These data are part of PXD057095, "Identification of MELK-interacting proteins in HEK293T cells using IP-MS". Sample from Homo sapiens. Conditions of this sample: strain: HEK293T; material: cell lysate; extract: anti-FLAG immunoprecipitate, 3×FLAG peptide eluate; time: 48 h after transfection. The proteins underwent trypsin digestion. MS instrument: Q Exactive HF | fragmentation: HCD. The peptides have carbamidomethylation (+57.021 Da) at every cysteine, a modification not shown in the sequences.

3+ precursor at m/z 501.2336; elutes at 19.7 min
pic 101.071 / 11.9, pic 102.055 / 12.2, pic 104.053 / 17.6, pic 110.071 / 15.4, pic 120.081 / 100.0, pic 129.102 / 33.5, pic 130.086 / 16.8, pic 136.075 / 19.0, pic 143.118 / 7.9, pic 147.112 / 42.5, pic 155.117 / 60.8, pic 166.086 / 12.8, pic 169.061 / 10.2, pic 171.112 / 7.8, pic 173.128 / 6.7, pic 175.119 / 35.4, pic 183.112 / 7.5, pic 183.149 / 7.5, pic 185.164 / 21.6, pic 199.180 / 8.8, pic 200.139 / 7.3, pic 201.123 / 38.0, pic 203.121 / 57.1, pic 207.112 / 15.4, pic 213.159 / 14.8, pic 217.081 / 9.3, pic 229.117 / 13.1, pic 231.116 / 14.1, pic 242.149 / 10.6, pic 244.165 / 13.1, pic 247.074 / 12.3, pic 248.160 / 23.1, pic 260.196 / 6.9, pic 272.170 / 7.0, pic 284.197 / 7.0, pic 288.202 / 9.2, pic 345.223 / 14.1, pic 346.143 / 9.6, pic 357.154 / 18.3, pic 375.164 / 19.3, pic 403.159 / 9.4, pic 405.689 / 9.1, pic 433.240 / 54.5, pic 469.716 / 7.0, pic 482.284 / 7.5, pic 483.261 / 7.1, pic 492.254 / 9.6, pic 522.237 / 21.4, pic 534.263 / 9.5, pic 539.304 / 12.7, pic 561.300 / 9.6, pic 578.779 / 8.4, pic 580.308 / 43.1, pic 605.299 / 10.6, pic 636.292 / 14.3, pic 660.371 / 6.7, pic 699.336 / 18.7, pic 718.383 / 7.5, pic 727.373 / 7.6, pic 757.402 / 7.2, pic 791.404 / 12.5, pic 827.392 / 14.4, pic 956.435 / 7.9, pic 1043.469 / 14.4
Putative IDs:
1. VMDLSEQCGHGLR (0.99)
Mods: only the fixed ones
Molecular formula: C60H100N20O21S2
Calculated monoisotopic mass: 1500.6813 Da
Matched intensity: 30%
Organism: Homo sapiens
Neutral mass: 1500.679 Da
Interpreted peaks: 101.071 [immonium Q], 102.055 [immonium E], 104.053 [immonium M], 110.071 [immonium H], 175.119 [y1], 203.121 [a2], 231.116 [b2], 288.202 [y2], 345.223 [y3], 346.143 [b3], 405.689 [y7-NH3++], 469.716 [y8-H2O++], 482.284 [y4], 522.237 [y9++], 539.304 [y5], 578.779 [y10++], 636.292 [y11++], 699.336 [y6], 827.392 [y7], 956.435 [y8], 1043.469 [y9]